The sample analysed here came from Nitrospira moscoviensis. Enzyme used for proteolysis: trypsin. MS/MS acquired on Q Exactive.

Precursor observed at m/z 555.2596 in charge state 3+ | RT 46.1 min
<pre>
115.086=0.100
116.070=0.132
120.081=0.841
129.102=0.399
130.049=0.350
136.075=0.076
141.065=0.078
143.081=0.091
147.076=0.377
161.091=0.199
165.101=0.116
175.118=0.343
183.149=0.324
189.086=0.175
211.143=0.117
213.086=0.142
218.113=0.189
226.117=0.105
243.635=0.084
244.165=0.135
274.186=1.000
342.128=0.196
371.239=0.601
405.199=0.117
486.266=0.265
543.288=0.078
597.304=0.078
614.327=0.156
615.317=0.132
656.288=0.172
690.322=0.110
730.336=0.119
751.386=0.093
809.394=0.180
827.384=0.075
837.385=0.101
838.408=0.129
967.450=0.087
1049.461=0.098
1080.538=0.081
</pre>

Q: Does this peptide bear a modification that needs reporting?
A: No.

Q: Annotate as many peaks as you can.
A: 175.118 (y1 +R), 274.186 (y2 +V), 486.266 (y4 +PD), 243.635 (y4 2+), 615.317 (y5 +E), 730.336 (y6 +D), 827.384 (y7 +P), 690.322 (b5), 837.385 (b6 +F), 1049.461 (b8 +PD), 597.304 (y5-H2O), 405.199 (y7-H2O 2+), 809.394 (a6), 213.086 (int. PD), 342.128 (int. PDE), 120.081 (imm(F))

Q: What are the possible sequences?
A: FQEREFPDEPDVR
Match probability: 99%
Likely co-fragmented peptide: ADKPEDPATPIIESHAGDPVR, 4+, precursor 554.53. Ions: 371.239 (y3), 543.288 (y5), 614.327 (y6), 656.288 (b6), 751.386 (y7), 838.408 (y8), 967.450 (y9), 1080.538 (y10)